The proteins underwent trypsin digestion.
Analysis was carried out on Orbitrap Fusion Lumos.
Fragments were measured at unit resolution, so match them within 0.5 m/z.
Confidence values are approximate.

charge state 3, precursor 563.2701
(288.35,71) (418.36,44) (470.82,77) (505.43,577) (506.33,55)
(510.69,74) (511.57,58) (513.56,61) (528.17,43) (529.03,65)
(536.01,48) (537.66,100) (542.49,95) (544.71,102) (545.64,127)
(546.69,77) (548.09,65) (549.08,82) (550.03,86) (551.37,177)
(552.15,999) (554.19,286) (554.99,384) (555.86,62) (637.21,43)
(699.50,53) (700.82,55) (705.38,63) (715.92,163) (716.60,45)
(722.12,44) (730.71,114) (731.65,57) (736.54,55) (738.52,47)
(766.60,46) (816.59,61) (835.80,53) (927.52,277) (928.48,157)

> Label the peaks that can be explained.
y2 (288.35), y6 (738.52), y13++ (730.71), b5 (552.15), b7 (736.54), b10++ (549.08), b13++ (700.82)

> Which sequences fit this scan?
{"VEDAHAIVDM(+15.99)STDLR": 0.99}

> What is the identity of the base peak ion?
The annotation at m/z 552.15 is b5, which stands for the first 5 residues (VEDAH), charge 1+.

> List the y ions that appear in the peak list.
y2, y6 and y13.